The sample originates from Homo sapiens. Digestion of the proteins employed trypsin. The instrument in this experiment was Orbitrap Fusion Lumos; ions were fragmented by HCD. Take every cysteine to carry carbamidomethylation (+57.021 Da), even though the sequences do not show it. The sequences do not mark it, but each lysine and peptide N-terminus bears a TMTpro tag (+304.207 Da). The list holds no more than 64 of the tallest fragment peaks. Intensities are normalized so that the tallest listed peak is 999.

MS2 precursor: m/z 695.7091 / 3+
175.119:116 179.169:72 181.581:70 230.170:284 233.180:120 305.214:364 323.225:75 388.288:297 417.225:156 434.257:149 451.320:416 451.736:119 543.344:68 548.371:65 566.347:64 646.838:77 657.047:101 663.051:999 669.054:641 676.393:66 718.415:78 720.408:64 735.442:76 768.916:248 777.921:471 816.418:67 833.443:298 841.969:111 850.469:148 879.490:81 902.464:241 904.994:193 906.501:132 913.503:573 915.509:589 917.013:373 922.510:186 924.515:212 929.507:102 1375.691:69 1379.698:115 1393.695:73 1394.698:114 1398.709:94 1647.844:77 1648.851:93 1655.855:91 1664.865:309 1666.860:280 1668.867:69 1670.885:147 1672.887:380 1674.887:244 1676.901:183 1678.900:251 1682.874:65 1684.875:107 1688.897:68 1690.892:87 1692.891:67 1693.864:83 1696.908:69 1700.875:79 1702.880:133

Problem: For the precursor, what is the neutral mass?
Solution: 2084.105 Da, obtained as 3 × (m/z − 1.00728).

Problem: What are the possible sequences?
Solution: EQRDS[Phospho]SKDK
Probability: 0.99

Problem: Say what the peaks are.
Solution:
451.320 → y1
566.347 → y2
543.344 → y4 2+
434.257 → b1
718.415 → b3
833.443 → b4
417.225 → b4 2+
816.418 → b4-NH3
902.464 → b5-H3PO4
451.736 → b5-H3PO4 2+
768.916 → b8-H3PO4 2+
663.051 → precursor-H3PO4 3+
305.214 → cleaved tag

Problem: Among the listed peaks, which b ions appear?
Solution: b1, b3 and b4.

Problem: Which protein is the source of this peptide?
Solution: Monocarboxylate transporter 8 (SLC16A2, P36021), residues 508 to 516.

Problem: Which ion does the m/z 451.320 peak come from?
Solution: Identity of m/z 451.320: y1 - the last residue (K), charge 1+.